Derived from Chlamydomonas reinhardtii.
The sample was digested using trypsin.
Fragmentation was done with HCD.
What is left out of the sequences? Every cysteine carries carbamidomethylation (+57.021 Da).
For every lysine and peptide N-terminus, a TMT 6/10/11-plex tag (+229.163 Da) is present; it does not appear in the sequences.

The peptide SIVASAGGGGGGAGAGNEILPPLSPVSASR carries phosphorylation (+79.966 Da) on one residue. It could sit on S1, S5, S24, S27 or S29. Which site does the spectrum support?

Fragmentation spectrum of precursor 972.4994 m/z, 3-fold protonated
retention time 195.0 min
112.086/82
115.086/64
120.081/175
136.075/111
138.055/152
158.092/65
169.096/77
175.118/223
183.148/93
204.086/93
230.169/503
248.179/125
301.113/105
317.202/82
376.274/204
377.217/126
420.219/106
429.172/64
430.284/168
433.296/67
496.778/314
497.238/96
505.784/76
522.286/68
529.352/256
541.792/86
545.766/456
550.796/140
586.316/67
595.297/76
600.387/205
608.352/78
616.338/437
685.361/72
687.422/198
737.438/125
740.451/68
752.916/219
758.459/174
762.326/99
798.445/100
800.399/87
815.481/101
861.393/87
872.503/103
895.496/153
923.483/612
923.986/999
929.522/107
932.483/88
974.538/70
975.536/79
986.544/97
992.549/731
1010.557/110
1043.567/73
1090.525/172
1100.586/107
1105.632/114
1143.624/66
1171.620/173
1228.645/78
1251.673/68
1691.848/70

The fragment evidence, y4 at 420.219 and y6 at 616.338, agrees with S24 but not with S27. Checked against y4 at 420.219 and y6 at 616.338: S24 fits, no fit for S29. The observation of y10++ at 545.766, b5 at 687.422 and b6 at 758.459 is consistent with S24 and inconsistent with S5. SIVASAGGGGGGAGAGNEILPPLS[Phospho]PVSASR, modified at S24.

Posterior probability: 0.99
Assignments:
992.549,y10-H3PO4
230.169,cleaved tag
545.766,y10++
616.338,y6
496.778,y10-H3PO4++
529.352,b3
175.118,y1
600.387,b4
687.422,b5
758.459,b6
1171.620,b13
1090.525,y10
430.284,b2
895.496,y9-H3PO4
1105.632,y11-H3PO4
1100.586,b12
929.522,b9
420.219,y4
301.113,int GNE
872.503,b8
815.481,b7
798.445,y8-H3PO4
986.544,b10
497.238,y9++
112.086,Imm-R-NH3
317.202,b1
1228.645,b14
1043.567,b11
685.361,y7-H3PO4
740.451,b6-H2O
1143.624,a13
158.092,y1-NH3